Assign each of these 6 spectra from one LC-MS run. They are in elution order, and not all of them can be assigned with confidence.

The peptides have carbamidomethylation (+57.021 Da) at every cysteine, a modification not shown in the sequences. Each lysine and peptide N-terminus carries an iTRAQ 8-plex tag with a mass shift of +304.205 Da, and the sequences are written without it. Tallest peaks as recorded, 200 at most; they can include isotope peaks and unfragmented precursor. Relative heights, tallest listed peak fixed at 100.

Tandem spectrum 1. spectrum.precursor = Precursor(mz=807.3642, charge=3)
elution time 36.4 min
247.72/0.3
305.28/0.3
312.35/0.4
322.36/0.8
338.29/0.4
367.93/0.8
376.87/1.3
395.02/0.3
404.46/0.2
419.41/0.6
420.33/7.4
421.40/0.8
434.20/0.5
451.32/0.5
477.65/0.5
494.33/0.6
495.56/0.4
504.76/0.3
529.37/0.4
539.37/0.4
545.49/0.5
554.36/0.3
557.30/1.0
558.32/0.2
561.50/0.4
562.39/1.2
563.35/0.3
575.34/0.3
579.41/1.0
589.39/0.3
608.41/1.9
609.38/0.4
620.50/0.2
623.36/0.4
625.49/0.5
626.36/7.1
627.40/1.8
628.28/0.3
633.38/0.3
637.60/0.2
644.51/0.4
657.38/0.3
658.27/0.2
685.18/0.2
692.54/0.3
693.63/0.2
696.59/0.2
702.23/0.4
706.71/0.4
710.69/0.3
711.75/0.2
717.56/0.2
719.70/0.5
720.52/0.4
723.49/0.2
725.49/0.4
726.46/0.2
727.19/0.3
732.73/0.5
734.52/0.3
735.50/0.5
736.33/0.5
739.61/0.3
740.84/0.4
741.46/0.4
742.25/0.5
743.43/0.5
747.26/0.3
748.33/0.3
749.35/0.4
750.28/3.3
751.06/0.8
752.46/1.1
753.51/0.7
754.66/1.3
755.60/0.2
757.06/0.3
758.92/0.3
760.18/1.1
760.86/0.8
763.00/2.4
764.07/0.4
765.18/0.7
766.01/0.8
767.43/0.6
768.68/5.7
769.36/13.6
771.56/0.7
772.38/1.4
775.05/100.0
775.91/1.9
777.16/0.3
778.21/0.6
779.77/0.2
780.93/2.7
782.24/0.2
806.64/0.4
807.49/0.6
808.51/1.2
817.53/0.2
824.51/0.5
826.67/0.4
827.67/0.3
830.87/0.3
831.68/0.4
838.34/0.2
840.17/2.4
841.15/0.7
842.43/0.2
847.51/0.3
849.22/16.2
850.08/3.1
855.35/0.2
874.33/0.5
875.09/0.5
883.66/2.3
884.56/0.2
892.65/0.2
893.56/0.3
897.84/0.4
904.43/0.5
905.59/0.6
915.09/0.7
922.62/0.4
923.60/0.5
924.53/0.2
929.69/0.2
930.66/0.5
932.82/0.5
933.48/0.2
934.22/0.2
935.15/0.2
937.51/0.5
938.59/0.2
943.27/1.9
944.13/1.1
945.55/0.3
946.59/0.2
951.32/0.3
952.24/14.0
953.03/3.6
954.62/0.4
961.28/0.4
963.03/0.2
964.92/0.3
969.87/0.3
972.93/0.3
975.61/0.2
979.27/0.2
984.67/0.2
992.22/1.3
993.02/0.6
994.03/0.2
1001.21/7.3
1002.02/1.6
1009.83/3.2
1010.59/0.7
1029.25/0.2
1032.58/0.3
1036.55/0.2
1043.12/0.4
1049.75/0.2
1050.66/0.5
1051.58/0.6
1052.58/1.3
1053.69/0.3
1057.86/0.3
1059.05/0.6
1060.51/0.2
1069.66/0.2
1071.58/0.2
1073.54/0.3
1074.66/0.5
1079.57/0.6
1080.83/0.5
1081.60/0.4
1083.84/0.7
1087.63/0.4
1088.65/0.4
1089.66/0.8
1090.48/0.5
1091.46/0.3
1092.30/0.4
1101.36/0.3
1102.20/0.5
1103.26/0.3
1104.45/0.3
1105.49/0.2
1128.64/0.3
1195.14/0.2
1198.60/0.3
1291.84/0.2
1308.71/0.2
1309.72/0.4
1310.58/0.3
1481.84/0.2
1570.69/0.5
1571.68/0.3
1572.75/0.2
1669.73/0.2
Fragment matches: y12++ 750.28, y14++ +PT 849.22, y16++ +HS(+79.97) 1001.21, b1 +D 420.33, y14-H2O++ 840.17, y15-H3PO4++ 883.66, y16-H3PO4++ 952.24, b3-H3PO4 626.36, precursor-H3PO4+++ 775.05, b1 M+1 421.40, b3-H3PO4 M+1 627.40
Putative peptide: DHS(+79.97)PTPSVFNSDEERYR (0.70); alternatively something else (0.30)
Precursor neutral mass: 2419.071 Da

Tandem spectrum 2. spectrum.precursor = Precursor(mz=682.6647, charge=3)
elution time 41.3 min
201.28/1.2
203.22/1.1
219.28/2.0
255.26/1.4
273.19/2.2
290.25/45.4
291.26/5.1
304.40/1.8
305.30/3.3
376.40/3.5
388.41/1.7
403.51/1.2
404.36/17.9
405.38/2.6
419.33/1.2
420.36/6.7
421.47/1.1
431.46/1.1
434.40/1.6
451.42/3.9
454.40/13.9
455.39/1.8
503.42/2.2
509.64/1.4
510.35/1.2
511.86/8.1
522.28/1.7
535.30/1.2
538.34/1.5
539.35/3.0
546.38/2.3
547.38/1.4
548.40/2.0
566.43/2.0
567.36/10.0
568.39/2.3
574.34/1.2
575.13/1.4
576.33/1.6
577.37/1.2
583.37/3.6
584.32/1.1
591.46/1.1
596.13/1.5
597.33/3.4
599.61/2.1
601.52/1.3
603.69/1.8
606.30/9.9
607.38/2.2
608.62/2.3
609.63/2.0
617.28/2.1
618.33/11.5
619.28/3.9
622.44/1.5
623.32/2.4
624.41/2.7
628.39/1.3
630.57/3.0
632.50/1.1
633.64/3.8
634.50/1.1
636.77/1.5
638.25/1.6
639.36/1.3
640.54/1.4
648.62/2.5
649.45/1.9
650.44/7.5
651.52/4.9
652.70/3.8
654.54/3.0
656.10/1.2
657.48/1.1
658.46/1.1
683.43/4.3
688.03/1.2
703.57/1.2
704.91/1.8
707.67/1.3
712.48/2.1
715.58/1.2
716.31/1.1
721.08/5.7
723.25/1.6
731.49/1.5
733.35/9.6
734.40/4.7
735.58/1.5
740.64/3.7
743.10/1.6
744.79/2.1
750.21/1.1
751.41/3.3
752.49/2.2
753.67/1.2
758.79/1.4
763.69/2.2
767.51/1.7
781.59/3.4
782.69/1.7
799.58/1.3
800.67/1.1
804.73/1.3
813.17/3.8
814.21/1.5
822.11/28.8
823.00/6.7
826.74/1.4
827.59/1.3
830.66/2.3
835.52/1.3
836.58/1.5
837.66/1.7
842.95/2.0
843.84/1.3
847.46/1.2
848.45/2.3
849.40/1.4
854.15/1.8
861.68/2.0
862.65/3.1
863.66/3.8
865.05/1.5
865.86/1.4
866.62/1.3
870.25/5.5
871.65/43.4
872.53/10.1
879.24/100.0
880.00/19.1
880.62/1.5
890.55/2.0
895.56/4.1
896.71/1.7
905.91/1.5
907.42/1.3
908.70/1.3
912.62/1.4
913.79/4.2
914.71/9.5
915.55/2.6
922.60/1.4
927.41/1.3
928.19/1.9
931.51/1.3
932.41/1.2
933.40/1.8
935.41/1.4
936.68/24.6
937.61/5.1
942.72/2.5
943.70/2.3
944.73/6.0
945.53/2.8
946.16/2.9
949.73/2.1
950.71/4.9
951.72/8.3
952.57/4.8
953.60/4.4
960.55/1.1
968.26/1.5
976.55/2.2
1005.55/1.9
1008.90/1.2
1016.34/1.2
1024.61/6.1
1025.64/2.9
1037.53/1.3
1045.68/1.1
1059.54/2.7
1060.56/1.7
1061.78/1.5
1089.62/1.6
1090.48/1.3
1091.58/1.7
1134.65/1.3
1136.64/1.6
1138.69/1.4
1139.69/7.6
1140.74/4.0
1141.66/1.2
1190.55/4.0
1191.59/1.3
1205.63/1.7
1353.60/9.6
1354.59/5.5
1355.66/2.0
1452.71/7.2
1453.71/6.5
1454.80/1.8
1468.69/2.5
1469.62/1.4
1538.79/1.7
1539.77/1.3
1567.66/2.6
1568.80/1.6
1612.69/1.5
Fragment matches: y2 +DR 290.25, y4 +W(+31.99)D 623.32, y5 +Q 751.41, y6++ +R 454.40, y7++ +D 511.86, y12++ 822.11, b1 +V 404.36, b2 +Y 567.36, b4 +TL 781.59, b5 +N 895.56, b6 +E 1024.61, b7 +D 1139.69, b9++ +RQ 712.48, b11++ +W(+31.99)D 879.24, b12++ +D 936.68, y2-NH3 273.19, y4-NH3 606.30, y5-H2O 733.35, b3-H2O 650.44, a2 539.35, b2 M+1 568.39, y4-NH3 M+1 607.38, b4 M+1 782.69, b5 M+1 896.71, b6 M+1 1025.64, b7 M+1 1140.74
Putative peptide: VYTLNEDRQW(+31.99)DDR (0.90)
Monoisotopic mass: 2044.9757 Da | Intensity explained: 41% | Bond coverage: 10 of 12 | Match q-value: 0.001 | Precursor neutral mass: 2044.972 Da | Residues the ladder does not order: T3-L4, W10-D11

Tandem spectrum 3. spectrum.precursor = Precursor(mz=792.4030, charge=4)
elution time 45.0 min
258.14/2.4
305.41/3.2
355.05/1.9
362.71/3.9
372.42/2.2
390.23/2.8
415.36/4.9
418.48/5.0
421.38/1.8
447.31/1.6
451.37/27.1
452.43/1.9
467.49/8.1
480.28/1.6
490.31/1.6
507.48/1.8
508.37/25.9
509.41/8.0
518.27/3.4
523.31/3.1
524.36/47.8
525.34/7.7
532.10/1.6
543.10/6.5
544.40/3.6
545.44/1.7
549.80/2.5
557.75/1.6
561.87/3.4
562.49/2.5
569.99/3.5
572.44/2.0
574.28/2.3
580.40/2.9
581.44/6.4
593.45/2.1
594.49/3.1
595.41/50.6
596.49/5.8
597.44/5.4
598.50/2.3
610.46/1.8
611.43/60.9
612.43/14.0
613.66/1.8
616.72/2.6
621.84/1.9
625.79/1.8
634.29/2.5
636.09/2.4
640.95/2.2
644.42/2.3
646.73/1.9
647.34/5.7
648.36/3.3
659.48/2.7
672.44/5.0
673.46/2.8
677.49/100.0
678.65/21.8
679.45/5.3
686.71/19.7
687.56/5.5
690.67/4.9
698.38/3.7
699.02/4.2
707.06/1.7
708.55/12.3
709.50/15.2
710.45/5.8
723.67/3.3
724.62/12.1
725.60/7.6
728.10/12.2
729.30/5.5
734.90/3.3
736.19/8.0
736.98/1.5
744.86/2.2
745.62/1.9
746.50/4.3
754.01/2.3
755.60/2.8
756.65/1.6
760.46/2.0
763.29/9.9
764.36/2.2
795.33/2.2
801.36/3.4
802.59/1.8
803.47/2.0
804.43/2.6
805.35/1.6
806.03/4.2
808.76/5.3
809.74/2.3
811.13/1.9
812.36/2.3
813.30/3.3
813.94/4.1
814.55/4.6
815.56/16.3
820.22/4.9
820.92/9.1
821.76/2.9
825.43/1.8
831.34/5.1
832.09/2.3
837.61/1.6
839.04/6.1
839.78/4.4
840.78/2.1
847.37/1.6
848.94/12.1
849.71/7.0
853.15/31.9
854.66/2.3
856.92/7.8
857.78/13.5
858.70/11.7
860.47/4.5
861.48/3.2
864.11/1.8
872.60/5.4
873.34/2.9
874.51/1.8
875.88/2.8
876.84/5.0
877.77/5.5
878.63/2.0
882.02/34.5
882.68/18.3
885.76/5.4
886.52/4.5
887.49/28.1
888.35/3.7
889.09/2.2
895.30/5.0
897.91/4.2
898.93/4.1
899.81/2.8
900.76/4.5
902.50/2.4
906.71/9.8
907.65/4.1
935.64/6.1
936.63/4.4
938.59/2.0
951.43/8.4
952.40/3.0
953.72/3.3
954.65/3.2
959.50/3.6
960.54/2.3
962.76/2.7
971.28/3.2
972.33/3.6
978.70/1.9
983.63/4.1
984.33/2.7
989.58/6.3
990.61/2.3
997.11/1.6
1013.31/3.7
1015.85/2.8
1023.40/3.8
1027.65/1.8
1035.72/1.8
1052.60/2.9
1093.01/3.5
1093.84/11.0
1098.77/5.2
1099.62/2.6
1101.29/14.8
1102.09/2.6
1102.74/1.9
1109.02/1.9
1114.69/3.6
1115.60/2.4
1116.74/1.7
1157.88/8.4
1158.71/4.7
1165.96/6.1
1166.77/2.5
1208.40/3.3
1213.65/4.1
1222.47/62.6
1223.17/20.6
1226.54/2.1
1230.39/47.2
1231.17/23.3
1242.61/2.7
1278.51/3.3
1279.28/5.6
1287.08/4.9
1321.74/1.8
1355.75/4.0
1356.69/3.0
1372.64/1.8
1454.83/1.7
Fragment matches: none made
Putative peptide: no confident match
Precursor neutral mass: 3165.583 Da

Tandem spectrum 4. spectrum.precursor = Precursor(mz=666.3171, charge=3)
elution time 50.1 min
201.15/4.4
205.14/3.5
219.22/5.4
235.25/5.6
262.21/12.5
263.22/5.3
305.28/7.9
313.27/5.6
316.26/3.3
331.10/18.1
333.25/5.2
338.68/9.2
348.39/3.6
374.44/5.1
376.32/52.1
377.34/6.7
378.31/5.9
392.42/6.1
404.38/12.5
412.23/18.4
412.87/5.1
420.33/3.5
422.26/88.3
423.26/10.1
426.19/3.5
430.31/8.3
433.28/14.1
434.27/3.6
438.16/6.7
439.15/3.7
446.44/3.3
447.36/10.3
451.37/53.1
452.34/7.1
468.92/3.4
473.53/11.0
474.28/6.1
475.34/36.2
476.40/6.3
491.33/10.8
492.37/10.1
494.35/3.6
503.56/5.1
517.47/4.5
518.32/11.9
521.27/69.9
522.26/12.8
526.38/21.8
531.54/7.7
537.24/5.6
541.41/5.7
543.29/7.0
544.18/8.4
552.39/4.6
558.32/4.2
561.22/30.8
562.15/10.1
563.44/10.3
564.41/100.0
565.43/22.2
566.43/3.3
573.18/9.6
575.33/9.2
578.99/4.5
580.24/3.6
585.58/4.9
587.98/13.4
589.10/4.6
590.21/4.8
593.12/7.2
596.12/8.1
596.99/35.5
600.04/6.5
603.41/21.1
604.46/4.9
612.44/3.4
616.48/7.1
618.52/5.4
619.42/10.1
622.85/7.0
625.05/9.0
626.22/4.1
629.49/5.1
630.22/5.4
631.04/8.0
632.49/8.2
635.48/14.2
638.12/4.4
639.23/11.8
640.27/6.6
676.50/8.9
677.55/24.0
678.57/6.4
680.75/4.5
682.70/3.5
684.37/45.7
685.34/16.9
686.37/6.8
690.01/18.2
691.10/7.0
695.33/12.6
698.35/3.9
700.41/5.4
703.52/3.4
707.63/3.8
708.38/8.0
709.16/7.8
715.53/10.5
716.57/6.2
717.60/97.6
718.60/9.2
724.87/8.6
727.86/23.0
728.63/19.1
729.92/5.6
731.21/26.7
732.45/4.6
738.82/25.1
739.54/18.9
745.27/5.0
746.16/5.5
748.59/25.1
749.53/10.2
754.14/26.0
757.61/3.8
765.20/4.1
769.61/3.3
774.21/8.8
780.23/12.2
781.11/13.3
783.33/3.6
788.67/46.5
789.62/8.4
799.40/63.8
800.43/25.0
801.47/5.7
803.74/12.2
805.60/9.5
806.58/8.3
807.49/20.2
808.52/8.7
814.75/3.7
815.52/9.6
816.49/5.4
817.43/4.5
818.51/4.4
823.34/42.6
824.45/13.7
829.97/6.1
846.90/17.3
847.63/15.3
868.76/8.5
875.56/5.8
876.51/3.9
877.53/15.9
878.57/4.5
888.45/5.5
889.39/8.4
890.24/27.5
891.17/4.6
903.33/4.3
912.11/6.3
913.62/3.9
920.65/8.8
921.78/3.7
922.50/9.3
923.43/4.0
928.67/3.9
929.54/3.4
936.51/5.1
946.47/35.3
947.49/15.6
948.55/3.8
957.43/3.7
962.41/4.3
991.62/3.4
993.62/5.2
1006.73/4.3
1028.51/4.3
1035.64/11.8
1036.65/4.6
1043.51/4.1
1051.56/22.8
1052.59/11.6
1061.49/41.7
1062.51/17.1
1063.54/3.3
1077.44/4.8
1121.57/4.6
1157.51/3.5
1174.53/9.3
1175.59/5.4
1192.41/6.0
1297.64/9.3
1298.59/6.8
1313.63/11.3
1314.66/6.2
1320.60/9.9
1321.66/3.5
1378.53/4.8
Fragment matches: y2 +SR 262.21, y3 +C 422.26, y4 +V 521.27, y5 +Y 684.37, y6 +D 799.40, y7 +F 946.47, y8 +D 1061.49, y9 +L 1174.53, y9++ 587.98, b1 +A 376.32, b2 +V 475.34, b3 +Q 603.41, b5 +GM(+31.99) 823.34, b6 +L 936.51, b7 +D 1051.56, b7++ 526.38, b9 +FD 1313.63, b10++ +Y 738.82, b11++ +V 788.67, y10-NH3 1320.60, a2 447.36, a4 632.49, b1 M+1 377.34, y3 M+1 423.26, b2 M+1 476.40, y4 M+1 522.26, b3 M+1 604.46, y5 M+1 685.34, y6 M+1 800.43, b5 M+1 824.45, y7 M+1 947.49, b7 M+1 1052.59, y8 M+1 1062.51, y9 M+1 1175.59, b9 M+1 1314.66, y10-NH3 M+1 1321.66
Putative peptide: AVQGM(+31.99)LDFDYVCSR (0.90)
Monoisotopic mass: 1995.9337 Da | Intensity explained: 35% | Bond coverage: 11 of 13 | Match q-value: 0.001 | Precursor neutral mass: 1995.929 Da | Residues the ladder does not order: G4-M5, S13-R14

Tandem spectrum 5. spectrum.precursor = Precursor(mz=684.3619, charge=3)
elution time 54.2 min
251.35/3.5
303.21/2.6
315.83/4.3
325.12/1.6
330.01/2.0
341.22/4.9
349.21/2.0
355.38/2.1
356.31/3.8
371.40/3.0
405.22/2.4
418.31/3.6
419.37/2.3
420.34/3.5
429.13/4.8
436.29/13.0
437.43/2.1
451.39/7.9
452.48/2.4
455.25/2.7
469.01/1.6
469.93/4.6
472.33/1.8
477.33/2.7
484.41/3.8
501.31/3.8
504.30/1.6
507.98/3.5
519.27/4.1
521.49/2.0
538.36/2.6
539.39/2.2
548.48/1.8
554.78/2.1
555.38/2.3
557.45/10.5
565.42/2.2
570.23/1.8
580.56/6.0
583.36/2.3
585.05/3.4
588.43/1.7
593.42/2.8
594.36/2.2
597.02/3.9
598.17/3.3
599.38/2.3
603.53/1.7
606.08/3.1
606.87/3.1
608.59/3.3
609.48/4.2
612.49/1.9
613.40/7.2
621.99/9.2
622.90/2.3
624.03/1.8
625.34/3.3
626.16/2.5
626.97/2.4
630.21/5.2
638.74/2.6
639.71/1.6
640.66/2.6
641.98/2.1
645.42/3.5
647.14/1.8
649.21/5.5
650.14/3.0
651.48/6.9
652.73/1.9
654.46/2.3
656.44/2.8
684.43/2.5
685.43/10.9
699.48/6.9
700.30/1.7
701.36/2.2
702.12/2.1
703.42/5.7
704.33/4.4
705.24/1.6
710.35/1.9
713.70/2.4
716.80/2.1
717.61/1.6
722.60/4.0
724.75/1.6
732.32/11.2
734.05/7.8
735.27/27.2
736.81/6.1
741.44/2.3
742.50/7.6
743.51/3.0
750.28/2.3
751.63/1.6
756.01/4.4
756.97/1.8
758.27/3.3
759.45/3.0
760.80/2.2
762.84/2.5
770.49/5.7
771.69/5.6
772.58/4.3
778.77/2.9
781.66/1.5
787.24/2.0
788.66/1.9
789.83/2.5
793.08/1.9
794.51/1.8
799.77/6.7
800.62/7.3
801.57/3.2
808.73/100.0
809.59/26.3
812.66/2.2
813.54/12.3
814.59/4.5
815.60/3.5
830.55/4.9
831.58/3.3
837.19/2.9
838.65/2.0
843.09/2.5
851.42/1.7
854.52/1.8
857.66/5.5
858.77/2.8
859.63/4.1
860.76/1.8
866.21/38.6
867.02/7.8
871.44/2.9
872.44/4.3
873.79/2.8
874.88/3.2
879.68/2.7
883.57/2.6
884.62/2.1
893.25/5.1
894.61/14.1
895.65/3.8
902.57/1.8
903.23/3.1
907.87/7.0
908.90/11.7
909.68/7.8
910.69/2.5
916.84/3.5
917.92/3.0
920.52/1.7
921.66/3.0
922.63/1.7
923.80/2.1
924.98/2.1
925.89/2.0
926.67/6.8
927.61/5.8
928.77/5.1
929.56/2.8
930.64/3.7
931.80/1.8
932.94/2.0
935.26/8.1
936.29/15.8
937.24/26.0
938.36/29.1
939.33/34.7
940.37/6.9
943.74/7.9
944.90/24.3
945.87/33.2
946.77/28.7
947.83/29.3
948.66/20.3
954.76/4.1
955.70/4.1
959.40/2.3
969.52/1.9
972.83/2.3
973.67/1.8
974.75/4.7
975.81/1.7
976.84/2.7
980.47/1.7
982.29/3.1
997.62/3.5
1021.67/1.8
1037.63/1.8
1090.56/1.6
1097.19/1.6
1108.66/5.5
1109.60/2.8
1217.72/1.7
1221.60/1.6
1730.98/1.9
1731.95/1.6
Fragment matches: none made
Putative peptide: no peptide assigned
Precursor neutral mass: 2050.064 Da

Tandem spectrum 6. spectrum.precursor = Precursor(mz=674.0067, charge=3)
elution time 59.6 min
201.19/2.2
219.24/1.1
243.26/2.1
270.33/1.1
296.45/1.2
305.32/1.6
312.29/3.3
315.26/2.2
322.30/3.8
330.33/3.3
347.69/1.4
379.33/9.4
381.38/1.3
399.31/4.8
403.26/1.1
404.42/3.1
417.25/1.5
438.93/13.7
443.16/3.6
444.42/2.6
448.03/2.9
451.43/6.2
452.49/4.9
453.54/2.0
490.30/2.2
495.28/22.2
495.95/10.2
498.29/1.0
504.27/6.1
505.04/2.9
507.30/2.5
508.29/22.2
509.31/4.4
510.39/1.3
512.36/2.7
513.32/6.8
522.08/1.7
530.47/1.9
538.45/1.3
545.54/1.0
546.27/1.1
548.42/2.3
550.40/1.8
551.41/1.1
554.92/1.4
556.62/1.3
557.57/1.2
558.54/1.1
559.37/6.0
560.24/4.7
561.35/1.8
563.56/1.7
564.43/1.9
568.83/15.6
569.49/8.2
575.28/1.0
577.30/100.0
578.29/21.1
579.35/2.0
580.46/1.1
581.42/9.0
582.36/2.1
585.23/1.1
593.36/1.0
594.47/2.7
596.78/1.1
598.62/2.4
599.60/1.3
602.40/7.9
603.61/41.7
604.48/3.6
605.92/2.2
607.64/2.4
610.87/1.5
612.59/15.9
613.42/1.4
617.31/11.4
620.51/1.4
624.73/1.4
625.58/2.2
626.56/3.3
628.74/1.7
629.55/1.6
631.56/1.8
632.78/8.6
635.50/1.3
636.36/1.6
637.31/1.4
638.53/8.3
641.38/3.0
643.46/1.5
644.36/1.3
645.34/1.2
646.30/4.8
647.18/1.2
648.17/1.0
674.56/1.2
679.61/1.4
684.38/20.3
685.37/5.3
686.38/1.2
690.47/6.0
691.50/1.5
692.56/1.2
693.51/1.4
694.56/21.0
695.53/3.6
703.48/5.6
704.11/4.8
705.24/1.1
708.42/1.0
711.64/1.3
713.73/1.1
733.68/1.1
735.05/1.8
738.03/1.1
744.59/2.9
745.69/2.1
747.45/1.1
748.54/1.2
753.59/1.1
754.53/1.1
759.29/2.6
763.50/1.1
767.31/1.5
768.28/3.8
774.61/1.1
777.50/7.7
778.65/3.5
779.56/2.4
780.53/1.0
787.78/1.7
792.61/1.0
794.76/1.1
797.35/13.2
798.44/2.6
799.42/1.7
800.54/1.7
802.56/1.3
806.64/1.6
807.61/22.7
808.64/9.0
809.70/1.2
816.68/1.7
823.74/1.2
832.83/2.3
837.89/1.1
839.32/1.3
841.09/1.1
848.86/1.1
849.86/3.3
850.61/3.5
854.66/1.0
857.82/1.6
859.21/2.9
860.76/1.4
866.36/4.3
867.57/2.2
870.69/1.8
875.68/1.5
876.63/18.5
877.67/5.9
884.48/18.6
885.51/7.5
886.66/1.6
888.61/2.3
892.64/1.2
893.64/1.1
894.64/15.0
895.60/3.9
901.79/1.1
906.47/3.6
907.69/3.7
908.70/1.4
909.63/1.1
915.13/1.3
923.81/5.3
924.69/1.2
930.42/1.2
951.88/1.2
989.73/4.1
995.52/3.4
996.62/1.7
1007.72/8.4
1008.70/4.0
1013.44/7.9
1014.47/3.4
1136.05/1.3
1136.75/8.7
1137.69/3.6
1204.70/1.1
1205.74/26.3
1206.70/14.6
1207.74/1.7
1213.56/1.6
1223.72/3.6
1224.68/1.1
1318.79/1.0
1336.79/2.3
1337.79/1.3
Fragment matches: y5 684.38, y6 +L 797.35, y7 +S 884.48, y8 +E 1013.44, b2 +FE 581.42, b3 +I 694.56, b4 +L 807.61, b5 +S 894.64, b6 +L 1007.72, b7 +E 1136.75, b7++ 568.83, b8 +S 1223.72, b8++ 612.59, b9 +L 1336.79, y8-H2O 995.52, b5-H2O 876.63, b6-H2O 989.73, b8-H2O 1205.74, b8-H2O++ 603.61, b2 M+1 582.36, y5 M+1 685.37, b3 M+1 695.53, y6 M+1 798.44, b4 M+1 808.64, b5-H2O M+1 877.67, y7 M+1 885.51, b5 M+1 895.60, y8-H2O M+1 996.62, b6 M+1 1008.70, y8 M+1 1014.47, b7 M+1 1137.69, b8-H2O M+1 1206.70, b8 M+1 1224.68, b9 M+1 1337.79
Putative peptide: FEILSLESLCEGM(+31.99)R (0.85); alternatively something else (0.15)
Monoisotopic mass: 2018.9960 Da | Intensity explained: 38% | Bond coverage: 8 of 13 | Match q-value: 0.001 | Precursor neutral mass: 2018.998 Da | Residues the ladder does not order: F1-E2, C10-R14

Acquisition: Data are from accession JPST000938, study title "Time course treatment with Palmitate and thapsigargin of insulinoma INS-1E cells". Taxon: Rattus rattus. Sample conditions: material: INS-1E insulinoma cells; strain: INS-1E. Protease: trypsin. MS2 spectra: CID, acquired on LTQ Orbitrap Velos. Fragment masses are of low resolution, good to about 0.5 m/z.